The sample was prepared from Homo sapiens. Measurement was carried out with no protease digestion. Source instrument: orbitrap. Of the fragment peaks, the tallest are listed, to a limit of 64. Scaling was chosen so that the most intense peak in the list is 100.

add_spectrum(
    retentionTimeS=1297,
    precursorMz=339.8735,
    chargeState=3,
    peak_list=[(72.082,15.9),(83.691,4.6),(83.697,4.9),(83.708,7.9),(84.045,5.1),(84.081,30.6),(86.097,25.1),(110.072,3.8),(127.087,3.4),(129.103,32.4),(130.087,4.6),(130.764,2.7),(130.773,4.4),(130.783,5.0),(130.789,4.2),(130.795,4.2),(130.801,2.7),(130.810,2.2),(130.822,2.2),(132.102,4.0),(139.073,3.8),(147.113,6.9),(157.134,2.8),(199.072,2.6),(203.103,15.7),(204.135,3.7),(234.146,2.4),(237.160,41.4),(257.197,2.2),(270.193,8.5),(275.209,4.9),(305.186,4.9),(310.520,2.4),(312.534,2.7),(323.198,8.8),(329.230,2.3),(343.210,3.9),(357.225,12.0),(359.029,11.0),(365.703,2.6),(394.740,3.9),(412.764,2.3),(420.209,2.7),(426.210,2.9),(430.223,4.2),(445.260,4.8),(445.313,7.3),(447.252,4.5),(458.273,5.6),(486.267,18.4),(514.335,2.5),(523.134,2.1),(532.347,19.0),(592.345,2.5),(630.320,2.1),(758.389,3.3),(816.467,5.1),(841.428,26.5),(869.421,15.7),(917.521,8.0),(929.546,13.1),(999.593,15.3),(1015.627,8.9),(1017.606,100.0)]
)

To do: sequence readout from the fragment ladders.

The 3+ precursor at m/z 339.8735 corresponds to a neutral mass of 1016.599 Da.

Series: y; read from: C-terminus; start: water plus a proton (19.018):
y1 147.113: +128.095 = K
y2 275.209: +128.096 = K
y4 445.313: +170.104 = tentatively A + V, or G + L/I, order unknown
y5 532.347: +87.034 = S
From the end of the y ladder to the whole peptide (MH+): 485.26 = residues left unassigned

Reading the b ions from the N-terminus, with a proton (1.007) as the start:
b2 270.193: +269.186 = tentatively L/I + R, order unknown
b3 357.225: +87.032 = S
b4 486.267: +129.042 = E
b6 630.320: +144.053 = tentatively G + S, order unknown
The gap from the last b ion to the whole peptide (MH+, less water) is 369.28, which corresponds to residues left unassigned

From b 630.320, y 445.313 and the neutral mass: 57.02 = G
From b 630.320, y 275.209 and the neutral mass: 113.08 = L/I

Combined: [gap 269.186]SESGLKK. These steps give only the mass of each gap. L = Leu or Ile.

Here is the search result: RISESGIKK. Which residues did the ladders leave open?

Gap 269.186 -> RI (269.185)
The peptide's calculated mass is 1016.598 Da.

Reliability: firm, 99%
Assignments: 147.113 y1 | 275.209 y2 | 445.313 y4 | 532.347 y5 | 270.193 b2 | 357.225 b3 | 486.267 b4 | 630.320 b6 | 129.103 y1-H2O | 130.087 y1-NH3 | 257.197 y2-H2O | 514.335 y5-H2O | 127.087 b2-NH3 2+ | 329.230 a3 | 458.273 a4 | 1017.606 prec | 84.045 imm. E-H2O | 84.081 imm. K-NH3 | 86.097 imm. L/I